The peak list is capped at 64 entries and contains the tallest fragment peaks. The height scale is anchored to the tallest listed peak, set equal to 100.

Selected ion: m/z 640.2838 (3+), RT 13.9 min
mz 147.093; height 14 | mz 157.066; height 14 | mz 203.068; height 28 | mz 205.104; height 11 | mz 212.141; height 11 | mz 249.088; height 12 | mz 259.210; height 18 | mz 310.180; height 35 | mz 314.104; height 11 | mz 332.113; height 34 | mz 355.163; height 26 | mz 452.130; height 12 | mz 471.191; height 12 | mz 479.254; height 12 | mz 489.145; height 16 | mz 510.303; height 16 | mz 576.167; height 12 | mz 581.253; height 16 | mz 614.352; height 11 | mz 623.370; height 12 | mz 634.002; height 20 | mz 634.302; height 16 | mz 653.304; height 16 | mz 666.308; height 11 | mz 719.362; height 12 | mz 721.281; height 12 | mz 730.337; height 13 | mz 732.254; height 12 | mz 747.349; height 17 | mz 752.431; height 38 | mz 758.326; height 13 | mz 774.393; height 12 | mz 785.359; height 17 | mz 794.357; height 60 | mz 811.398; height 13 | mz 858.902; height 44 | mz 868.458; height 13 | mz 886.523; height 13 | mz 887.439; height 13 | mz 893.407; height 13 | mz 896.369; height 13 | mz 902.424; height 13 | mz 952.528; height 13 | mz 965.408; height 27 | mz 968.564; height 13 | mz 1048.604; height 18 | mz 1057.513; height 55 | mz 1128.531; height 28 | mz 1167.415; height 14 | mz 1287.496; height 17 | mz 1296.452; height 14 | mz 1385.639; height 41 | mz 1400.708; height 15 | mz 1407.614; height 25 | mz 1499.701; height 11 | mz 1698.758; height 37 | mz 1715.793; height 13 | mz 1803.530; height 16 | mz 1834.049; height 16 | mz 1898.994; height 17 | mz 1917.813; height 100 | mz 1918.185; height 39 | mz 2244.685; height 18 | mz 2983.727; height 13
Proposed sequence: SDESDEKACSDELTVYK [very high]
Chemical formula: C78H123N19O35S
Monoisotopic mass: 1917.8150 Da
Mass error: +7.6 ppm
Intensity explained: 39%
Cleavages seen: 9 of 16
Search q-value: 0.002
Protein: Sortilin-related receptor (SORL1, Q92673)
Position in protein: 1541-1557
Neutral mass: 1917.830 Da
Peaks accounted for:
310.18  y2
510.30  y4
623.37  y5
752.43  y6
1057.51  y9
1128.53  y10
1385.64  y12
794.36  y14^2
858.90  y15^2
203.07  b2
332.11  b3
1167.42  b11
1296.45  b12
785.36  y14-H2O^2
1698.76  y15-H2O
314.10  b3-H2O
634.30  parent-H2O^3

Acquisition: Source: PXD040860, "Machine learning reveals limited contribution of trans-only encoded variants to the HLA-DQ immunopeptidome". The sample is from Homo sapiens. Conditions of this sample: run type: fraction series; strain: IHW09063; material: HLA-homozygous B lymphoblastoid cells; medium: RPMI with 15% fetal bovine serum and sodium pyruvate; extract: HLA-DQ-bound peptides (SPVL3 antibody affinity eluate); fraction: RP-HPLC fraction 18. Digestion: none; peptides measured without protease treatment. Instrument: TripleTOF 5600.